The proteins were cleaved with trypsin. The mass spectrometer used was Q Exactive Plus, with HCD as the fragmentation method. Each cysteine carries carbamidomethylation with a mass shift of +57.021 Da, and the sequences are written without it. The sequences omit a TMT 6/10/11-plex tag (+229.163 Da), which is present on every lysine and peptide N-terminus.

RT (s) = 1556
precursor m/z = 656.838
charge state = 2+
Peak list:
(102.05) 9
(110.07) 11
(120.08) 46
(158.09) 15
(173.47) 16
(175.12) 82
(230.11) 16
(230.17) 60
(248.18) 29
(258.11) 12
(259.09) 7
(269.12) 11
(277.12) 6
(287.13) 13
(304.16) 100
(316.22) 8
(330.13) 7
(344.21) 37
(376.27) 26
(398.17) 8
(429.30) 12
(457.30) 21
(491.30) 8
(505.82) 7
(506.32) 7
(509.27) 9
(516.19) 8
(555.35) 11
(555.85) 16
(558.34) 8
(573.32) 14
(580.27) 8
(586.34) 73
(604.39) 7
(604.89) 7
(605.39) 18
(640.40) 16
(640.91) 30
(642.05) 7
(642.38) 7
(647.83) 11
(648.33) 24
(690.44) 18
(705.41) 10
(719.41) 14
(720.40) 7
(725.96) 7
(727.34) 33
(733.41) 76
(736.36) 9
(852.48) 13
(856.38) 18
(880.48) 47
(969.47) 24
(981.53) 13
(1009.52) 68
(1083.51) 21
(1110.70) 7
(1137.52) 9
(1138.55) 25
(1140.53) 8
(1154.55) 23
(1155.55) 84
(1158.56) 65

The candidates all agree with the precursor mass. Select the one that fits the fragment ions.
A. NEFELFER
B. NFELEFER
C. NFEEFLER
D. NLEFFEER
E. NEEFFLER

Selected: D, NLEFFEER. Compare the matched b and y ions: 6 for A, 8 for B, 6 for C, 13 for D and 6 for E.

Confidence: secure
Marked peaks: 102.05 (imm(E)); 120.08 (imm(F)); 158.09 (y1-17); 175.12 (y1); 230.17 (whole tag); 259.09 (int(EE)); 277.12 (int(EF)); 287.13 (y2-17); 304.16 (y2); 316.22 (a1); 344.21 (b1); 429.30 (a2); 457.30 (b2); 558.34 (a3); 580.27 (y4); 586.34 (b3); 647.83 (precursor-18(2+)); 648.33 (precursor-17(2+)); 705.41 (a4); 727.34 (y5); 733.41 (b4); 852.48 (a5); 856.38 (y6); 880.48 (b5); 969.47 (y7); 981.53 (a6); 1009.52 (b6); 1138.55 (b7)